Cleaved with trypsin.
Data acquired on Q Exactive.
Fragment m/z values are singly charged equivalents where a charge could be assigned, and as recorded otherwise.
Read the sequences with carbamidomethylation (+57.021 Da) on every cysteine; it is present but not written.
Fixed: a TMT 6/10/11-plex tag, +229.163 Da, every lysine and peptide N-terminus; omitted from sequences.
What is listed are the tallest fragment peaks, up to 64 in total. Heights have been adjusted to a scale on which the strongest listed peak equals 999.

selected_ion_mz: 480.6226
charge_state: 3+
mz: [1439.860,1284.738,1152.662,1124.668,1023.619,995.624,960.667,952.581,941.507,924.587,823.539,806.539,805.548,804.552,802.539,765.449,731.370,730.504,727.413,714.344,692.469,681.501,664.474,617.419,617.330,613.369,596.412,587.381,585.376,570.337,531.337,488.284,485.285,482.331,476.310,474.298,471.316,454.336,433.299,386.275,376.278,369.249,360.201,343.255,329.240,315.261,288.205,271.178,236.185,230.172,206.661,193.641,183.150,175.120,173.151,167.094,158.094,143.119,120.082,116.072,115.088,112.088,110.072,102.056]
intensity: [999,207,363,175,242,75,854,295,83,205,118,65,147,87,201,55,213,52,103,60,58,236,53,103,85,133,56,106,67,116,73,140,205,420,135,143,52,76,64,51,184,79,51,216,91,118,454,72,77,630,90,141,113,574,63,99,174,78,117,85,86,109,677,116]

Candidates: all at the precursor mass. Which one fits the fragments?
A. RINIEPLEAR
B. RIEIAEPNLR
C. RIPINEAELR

RIPINEAELR (C). The counts of b and y ions that match are 6 for A, 6 for B and 13 for C.

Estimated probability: 99%
Fragment assignments: 1439.86 [p] | 230.17 [whole tag] | 175.12 [y1] | 288.21 [y2] | 482.33 [b2-NH3] | 1152.66 [b8] | 952.58 [b6] | 1023.62 [b7] | 731.37 [y6] | 924.59 [a6] | 1124.67 [a8] | 158.09 [y1-NH3] | 193.64 [b1²⁺] | 488.28 [y4] | 823.54 [b5] | 102.06 [E immonium] | 112.09 [R-NH3 immonium] | 617.33 [y5] | 941.51 [y8] | 995.62 [a7] | 271.18 [y2-NH3] | 714.34 [y6-NH3] | 692.47 [b4-NH3] | 596.41 [b3] | 386.28 [b1]